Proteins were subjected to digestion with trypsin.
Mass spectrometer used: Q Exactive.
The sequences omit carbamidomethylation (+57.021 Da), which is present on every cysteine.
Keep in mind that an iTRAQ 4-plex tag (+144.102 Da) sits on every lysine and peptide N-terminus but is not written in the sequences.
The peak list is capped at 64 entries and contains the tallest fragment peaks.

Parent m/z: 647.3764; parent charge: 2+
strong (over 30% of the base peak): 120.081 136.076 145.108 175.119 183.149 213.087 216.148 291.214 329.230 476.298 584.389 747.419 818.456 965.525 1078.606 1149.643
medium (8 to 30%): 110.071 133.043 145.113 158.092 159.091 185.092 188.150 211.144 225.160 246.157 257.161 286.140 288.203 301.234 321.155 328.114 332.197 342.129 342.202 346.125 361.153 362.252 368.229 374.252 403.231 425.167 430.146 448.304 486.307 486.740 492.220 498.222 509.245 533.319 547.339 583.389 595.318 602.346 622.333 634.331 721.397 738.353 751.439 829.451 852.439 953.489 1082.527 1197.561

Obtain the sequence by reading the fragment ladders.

The precursor ion at m/z 647.3764 carries charge 2+, so its neutral mass is 1292.738 Da.

Beginning at water plus a proton (19.018), read the y ions from the C-terminus:
y1 175.119: +156.101 = R
y? 634.331: +459.212 = a gap of unknown composition
y? 747.419: +113.088 = L/I
y? 818.456: +71.037 = A
y? 965.525: +147.069 = F
y? 1078.606: +113.081 = L/I
Subtract the last y ion from the whole peptide (MH+): 215.14 = A with the terminal +144.10

b ladder, starting at 1.007 for a proton, read from the N-terminus:
b1 216.148: +215.141 = A with the terminal +144.10
b2 329.230: +113.082 = L/I
b3 476.298: +147.068 = F
b4 547.339: +71.041 = A

Result: ALFAL[459.212]R, incomplete where a mass is shown. Read L as L or I.

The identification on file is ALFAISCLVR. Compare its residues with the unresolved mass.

Gap 459.212 -> SC(cam)LV (459.215)
The whole peptide comes to 1292.740 Da, against 1292.738 measured.

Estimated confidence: near certain, 99%
Annotated peaks:
| m/z | ion |
|---|---|
| 175.119 | y1+ |
| 965.525 | y8+ |
| 1078.606 | y9+ |
| 818.456 | y7+ |
| 329.230 | b2+ |
| 145.108 | whole tag |
| 120.081 | imm. F |
| 747.419 | y6+ |
| 216.148 | b1+ |
| 476.298 | b3+ |
| 547.339 | b4+ |
| 448.304 | a3+ |
| 634.331 | y5+ |
| 361.153 | int ISC |
| 188.150 | a1+ |
| 301.234 | a2+ |
| 158.092 | y1-NH3+ |
| 257.161 | y2-NH3+ |
| 332.197 | int LFA |
| 133.043 | imm. C(cam) |